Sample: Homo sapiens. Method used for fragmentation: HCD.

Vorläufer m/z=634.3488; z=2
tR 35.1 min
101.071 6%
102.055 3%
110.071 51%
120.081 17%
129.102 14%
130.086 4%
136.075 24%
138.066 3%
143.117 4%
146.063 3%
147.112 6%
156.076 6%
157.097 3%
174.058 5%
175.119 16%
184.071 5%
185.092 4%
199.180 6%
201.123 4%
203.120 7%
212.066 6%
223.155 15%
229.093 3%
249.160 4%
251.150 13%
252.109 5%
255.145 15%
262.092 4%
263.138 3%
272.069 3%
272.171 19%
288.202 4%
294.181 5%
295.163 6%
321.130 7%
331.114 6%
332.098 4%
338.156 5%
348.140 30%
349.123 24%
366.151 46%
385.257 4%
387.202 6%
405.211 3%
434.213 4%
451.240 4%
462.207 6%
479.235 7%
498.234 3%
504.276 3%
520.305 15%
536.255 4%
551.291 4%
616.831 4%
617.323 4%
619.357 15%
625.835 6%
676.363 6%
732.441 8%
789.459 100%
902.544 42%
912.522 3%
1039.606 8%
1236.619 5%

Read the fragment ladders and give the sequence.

Charge 2+ and m/z 634.3488 put the neutral mass of the precursor at 1266.683 Da.

y ions, from the C-terminus, starting at water plus a proton (19.018):
y1 175.119: +156.101 = R
y2 272.171: +97.052 = P
y3 385.257: +113.086 = L/I
y5 619.357: +234.100 = possibly A + Y, or F + S, or H + P
y6 732.441: +113.084 = L/I
y7 789.459: +57.018 = G
y8 902.544: +113.085 = L/I
y9 1039.606: +137.062 = H
Between the last y ion and the whole peptide (MH+): 228.08 = possibly M + P, or N + N

Series: b; read from: N-terminus; start: a proton (1.007):
b2 229.093: +228.086 = possibly M + P, or N + N
b3 366.151: +137.058 = H
b4 479.235: +113.084 = L/I
b5 536.255: +57.020 = G

Combined: <228.086>HLGL<234.100>LPR. These steps give only the mass of each gap. I and L are not distinguished.

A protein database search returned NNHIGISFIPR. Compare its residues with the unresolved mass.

NN weighs 228.086, for the gap of 228.086.
SF weighs 234.100, for the gap of 234.100.
Calculated mass 1266.683 Da; observed 1266.683 Da.

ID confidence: 0.99
Ion assignments:
* 175.119 = y1
* 272.171 = y2
* 385.257 = y3
* 619.357 = y5
* 732.441 = y6
* 789.459 = y7
* 902.544 = y8
* 1039.606 = y9
* 520.305 = y9^2
* 229.093 = b2
* 366.151 = b3
* 479.235 = b4
* 536.255 = b5
* 255.145 = y2-NH3
* 212.066 = b2-NH3
* 348.140 = b3-H2O
* 349.123 = b3-NH3
* 462.207 = b4-NH3
* 338.156 = a3
* 451.240 = a4
* 625.835 = parent-NH3^2
* 201.123 = int. IS
* 223.155 = int. HI-CO
* 251.150 = int. HI
* 252.109 = int. NH
* 405.211 = int. GISF
* 110.071 = immonium H
* 120.081 = immonium F